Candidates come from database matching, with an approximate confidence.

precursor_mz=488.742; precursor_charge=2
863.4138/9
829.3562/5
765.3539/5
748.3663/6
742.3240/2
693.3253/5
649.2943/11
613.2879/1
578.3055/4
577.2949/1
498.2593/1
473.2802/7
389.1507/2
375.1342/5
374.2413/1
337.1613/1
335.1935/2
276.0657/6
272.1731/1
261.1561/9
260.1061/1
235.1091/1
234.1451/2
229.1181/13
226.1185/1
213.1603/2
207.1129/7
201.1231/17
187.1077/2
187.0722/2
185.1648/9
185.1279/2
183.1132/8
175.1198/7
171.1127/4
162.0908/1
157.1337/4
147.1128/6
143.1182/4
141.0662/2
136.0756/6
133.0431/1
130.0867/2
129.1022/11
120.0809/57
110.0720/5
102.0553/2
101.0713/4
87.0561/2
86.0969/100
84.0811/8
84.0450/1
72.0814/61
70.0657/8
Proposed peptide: LDVC[Carbamidomethyl]DINK (prob. 0.99)
PTMs: carbamidomethylation on C4 | Formula: C40H69N11O15S | Matched intensity: 58% | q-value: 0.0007 | Precursor neutral mass: 975.469 Da | Stretches of unproven order: L1-D2, C4-D5
Fragment annotation:
86.0969 → imm L/I
72.0814 → imm V
201.1231 → a2
229.1181 → b2
129.1022 → y1-H2O
649.2943 → y5
261.1561 → y2
84.0811 → imm K-NH3
147.1128 → y1
276.0657 → int. C[Carbamidomethyl]D
748.3663 → y6
375.1342 → int. DVC[Carbamidomethyl]
389.1507 → int. C[Carbamidomethyl]DI
87.0561 → imm N
130.0867 → y1-NH3
133.0431 → imm C(cam)
374.2413 → y3
260.1061 → int. VC[Carbamidomethyl]

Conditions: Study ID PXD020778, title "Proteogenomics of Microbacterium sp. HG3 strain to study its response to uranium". The sample material stems from Microbacterium sp. Recorded for this sample: strain: HG3. Digestion of the proteins employed trypsin. Spectra from Q Exactive HF.